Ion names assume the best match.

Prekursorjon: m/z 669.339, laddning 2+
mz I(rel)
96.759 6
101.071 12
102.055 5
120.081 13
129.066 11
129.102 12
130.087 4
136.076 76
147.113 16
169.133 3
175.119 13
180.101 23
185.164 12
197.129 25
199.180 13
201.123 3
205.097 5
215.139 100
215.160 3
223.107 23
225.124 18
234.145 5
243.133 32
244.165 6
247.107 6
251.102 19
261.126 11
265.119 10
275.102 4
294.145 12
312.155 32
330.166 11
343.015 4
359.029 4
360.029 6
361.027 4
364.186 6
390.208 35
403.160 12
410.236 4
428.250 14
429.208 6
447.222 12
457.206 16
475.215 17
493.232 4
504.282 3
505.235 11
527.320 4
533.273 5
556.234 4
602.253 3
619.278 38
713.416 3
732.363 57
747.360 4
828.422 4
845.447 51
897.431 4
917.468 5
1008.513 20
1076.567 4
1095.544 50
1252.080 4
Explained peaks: 101.07 int(GA-CO) | 102.06 a1 | 129.07 int(GA) | 136.08 Imm-Y | 175.12 y1 | 201.12 int(IS) | 215.14 a2 | 223.11 int(SY-CO) | 225.12 b2-H2O | 243.13 b2 | 251.10 int(SY) | 312.16 b3-H2O | 330.17 b3 | 364.19 int(ISY) | 390.21 y4 | 475.22 b4-H2O | 493.23 b4 | 504.28 int(YLLN) | 505.24 y5 | 602.25 y6-NH3 | 619.28 y6 | 732.36 y7 | 828.42 y8-NH3 | 845.45 y8 | 1008.51 y9 | 1095.54 y10
Suggested sequence: EISYLLNDSGAR
Match confidence: 99%
Also possible: nothing close
Mods: none; Chemical formula: C57H92N16O21; Matched intensity: 68%; Observed mass: 1336.663 Da; Order not fixed by the main ion series: E1-I2, S9-A11

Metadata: organism=Trichoplax sp. H2. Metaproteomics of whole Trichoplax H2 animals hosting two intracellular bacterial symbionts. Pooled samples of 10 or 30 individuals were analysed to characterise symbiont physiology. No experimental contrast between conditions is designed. Sample conditions: material: whole animals. Protease for the digest: trypsin. Mass spectrometer: Q Exactive. Fragmentation method: HCD.